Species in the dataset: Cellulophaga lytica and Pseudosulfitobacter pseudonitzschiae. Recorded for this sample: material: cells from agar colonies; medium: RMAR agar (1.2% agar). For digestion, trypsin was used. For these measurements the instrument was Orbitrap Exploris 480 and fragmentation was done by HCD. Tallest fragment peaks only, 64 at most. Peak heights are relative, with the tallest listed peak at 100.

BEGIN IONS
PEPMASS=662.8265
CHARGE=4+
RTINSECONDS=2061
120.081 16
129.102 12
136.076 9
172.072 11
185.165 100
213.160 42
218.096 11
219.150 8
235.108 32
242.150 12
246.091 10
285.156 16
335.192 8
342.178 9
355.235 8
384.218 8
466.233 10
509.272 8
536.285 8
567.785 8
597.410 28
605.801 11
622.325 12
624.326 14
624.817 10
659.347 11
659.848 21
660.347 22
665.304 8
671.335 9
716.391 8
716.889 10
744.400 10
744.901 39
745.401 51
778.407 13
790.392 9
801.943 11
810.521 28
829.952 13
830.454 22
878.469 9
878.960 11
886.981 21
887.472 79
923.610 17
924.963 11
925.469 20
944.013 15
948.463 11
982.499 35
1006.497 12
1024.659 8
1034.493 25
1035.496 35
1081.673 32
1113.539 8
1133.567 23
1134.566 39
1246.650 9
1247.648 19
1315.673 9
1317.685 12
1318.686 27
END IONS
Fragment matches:
ion	m/z
immonium F	120.081
y1-H2O+	129.102
immonium Y	136.076
a2+	235.108
y17+++	671.335
y14-NH3++	778.407
y16++	924.963
y16++ isotope	925.469
y17++	1006.497
y12+	1315.673
Best candidate: DFQFVYFEEKPSLEDEKAVEAK
Certainty: low
Also possible: none found
Neutral mass: 2647.277 Da
Looks chimeric with: VLNGLGIAIVSTSHGVMTSK [z=3] - b2+ 213.160, y3+ 335.192, y4+ 466.233, y6+ 622.325, y10+ 1034.493, y11+ 1133.567, y12+ 1246.650, y13+ 1317.685